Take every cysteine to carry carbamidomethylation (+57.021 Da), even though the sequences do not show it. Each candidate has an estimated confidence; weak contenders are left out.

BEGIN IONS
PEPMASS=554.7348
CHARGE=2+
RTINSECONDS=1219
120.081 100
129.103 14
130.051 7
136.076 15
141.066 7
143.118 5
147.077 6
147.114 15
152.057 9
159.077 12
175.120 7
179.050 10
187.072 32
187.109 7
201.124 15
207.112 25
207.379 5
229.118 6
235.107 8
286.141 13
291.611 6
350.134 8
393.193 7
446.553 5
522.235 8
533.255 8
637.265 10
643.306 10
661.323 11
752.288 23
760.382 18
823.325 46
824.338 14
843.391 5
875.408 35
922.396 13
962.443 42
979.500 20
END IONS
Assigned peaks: 175.120 is y1 | 393.193 is y3 | 522.235 is y4 | 637.265 is y5 | 752.288 is y6 | 823.325 is y7 | 922.396 is y8 | 187.072 is b2 | 286.141 is b3 | 159.077 is a2
Putative IDs: {"GEVADDESMR": "secure"}
Explained intensity: 28%; From protein: Peptidyl-prolyl cis-trans isomerase (AO090003001047, Q2UJW4); Specificity: one end was not made by the enzyme; Stretches of unproven order: G1-E2, S8-M9

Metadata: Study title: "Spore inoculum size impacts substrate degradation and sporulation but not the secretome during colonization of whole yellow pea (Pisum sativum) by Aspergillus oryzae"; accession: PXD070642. Organisms in this study: Lathyrus oleraceus and Aspergillus oryzae RIB40. Experimental condition: material: aqueous extract of colonized pea; time: 7 days; medium: whole yellow pea (solid-state fermentation). The digestion used trypsin. Source instrument: Orbitrap Exploris 480.